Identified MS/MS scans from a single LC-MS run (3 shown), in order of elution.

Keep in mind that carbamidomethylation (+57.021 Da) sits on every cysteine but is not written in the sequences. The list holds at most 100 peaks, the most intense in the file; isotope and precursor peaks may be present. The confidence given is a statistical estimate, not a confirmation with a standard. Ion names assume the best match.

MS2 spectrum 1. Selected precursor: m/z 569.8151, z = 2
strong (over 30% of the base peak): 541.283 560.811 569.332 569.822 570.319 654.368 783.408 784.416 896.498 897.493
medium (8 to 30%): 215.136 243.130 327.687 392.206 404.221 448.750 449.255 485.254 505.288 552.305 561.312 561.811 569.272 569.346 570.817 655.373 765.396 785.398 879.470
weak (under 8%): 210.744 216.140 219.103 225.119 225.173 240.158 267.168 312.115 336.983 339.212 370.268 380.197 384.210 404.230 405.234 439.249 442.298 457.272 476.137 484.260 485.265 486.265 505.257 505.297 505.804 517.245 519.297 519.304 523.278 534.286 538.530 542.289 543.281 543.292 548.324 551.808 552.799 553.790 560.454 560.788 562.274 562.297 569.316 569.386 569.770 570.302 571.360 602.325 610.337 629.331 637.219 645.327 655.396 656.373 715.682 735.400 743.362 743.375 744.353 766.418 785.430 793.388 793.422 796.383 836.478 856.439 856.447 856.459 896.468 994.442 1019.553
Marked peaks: 896.50 [y7], 654.37 [y5], 783.41 [y6], 541.28 [y4], 560.81 [parent-H2O++], 784.42 [y6 isotope], 448.75 [y7++], 655.37 [y5 isotope], 215.14 [a2], 561.31 [parent-H2O++ isotope], 879.47 [y7-NH3], 327.69 [y5++], 765.40 [y6-H2O], 243.13 [b2], 404.22 [y3], 392.21 [y6++], 561.81 [parent-H2O++ 2nd isotope], 449.26 [y7++ isotope], 485.27 [b4], 542.29 [y4 isotope], 523.28 [y4-H2O], 656.37 [y5 2nd isotope], 216.14 [a2 isotope], 505.30 [y8++], 225.12 [b2-H2O], 735.40 [b6], 543.29 [y4 2nd isotope]
Possible sequences: {"EILELHTQR": "confident"}

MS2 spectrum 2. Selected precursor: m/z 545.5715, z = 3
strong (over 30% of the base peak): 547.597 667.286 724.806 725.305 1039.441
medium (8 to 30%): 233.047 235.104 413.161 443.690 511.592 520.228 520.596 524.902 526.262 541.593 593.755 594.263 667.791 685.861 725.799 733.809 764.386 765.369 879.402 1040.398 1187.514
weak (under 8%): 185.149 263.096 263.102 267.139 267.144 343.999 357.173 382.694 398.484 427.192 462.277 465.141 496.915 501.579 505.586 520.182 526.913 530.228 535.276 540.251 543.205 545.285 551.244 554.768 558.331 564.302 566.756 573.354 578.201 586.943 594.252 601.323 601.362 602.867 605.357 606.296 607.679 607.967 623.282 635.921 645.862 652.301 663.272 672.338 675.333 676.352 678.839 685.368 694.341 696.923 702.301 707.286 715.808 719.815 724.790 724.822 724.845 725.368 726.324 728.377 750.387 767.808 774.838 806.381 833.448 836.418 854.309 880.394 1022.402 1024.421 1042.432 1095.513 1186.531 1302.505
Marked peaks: 725.31 [y12++ isotope], 724.81 [y12++], 1039.44 [y9], 667.29 [y11++], 667.79 [y11++ isotope], 593.76 [y10++], 879.40 [y8], 764.39 [y7], 520.23 [y9++], 594.25 [y10++ isotope], 382.69 [y7++], 715.81 [y12-H2O++], 1022.40 [y9-NH3], 1186.53 [y10]
Possible sequences: {"SVDFFCDSSEEGKK": "fairly confident"}

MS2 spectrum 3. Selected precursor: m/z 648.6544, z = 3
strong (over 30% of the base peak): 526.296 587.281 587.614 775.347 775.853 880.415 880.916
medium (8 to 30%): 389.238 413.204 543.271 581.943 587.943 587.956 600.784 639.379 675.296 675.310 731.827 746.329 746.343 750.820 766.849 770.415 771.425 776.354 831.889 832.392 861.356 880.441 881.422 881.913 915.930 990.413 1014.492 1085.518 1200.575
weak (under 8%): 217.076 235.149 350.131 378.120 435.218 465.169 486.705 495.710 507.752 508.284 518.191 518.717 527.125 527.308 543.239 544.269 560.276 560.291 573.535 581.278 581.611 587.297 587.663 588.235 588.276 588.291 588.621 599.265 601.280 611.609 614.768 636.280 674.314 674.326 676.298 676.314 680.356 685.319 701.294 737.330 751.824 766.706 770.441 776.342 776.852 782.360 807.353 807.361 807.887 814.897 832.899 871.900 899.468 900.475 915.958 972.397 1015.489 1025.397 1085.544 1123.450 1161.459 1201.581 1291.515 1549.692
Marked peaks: 587.28 [y15+++], 587.61 [y15+++ isotope], 775.35 [y13++], 775.85 [y13++ isotope], 880.42 [y15++], 880.92 [y15++ isotope], 526.30 [y4], 776.35 [y13++ 2nd isotope], 832.39 [y14++ isotope], 881.42 [y15++ 2nd isotope], 831.89 [y14++], 587.94 [y15+++ 2nd isotope], 413.20 [PISD internal], 639.38 [y5], 1014.49 [y8], 770.42 [y6], 1200.58 [y10], 600.78 [y10++], 389.24 [y3], 543.27 [y9++], 915.93 [y16++], 1085.52 [y9], 731.83 [y12++], 675.30 [PISDFD internal], 899.47 [y7], 900.48 [y7 isotope], 676.30 [PISDFD internal isotope], 1015.49 [y8 isotope], 507.75 [y8++], 1201.58 [y10 isotope], 560.28 [PISDF internal], 1549.69 [y13], 588.28 [y15+++ 3rd isotope], 871.90 [y15-NH3++], 776.85 [y13++ 3rd isotope], 674.31 [y11++], 832.90 [y14++ 2nd isotope], 508.28 [y4-H2O]
Possible sequences: {"IAPISDFDADEMLHEIK": "confident"}

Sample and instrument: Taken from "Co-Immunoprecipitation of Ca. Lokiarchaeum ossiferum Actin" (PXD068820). Organism: Candidatus Lokiarchaeum ossiferum. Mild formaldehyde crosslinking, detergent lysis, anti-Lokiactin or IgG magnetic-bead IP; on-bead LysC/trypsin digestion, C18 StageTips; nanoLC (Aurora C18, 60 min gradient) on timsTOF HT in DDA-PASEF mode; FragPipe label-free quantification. Conditions of this sample: material: formaldehyde-crosslinked cell lysate; treatment: IgG beads (control); extract: immunoprecipitation, on-bead digest. enzyme=trypsin. Instrument used: timsTOF HT.